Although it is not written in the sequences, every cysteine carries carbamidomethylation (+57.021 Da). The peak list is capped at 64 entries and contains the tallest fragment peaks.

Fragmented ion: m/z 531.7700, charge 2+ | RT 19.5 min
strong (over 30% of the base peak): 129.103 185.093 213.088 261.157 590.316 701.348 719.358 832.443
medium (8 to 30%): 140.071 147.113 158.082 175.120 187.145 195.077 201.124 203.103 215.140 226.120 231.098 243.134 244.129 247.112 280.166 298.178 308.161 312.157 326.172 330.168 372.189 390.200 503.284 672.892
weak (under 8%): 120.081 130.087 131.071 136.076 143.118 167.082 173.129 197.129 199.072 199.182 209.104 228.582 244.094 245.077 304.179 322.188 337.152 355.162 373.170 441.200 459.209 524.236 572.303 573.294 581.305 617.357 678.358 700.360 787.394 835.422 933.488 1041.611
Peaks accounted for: 129.103 y1-18, 130.087 y1-17, 147.113 y1, 173.129 internal-SL-28, 187.145 internal-TI-28, 197.129 internal-TI-18, 201.124 internal-SL, 203.103 a2, 213.088 b2-18, 215.140 internal-TI, 231.098 b2, 243.134 internal-IE, 244.094 internal-EN, 244.129 y2-17, 261.157 y2, 312.157 internal-IES-18, 326.172 b3-18, 330.168 internal-IES, 372.189 y3-18, 373.170 y3-17, 390.200 y3, 459.209 internal-ESLE, 503.284 y4, 572.303 y5-18, 573.294 y5-17, 590.316 y5, 701.348 y6-18, 719.358 y6, 832.443 y7, 933.488 y8
First choice: ETIESLENK (prob. 99%)
Modified residues: none
Elemental formula: C44H75N11O19
Error: +1.3 ppm
Matched intensity: 71%
Bond coverage: 8 of 8
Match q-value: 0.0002
Source protein: Centrosomal protein of 135 kDa (CEP135, Q66GS9)
Location: 636-644
Protein's organism: Homo sapiens
Precursor neutral mass: 1061.525 Da

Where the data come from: Organism(s): Homo sapiens. Proteins were proteolysed with trypsin. The instrument in this experiment was Orbitrap Exploris 480; ions were fragmented by HCD.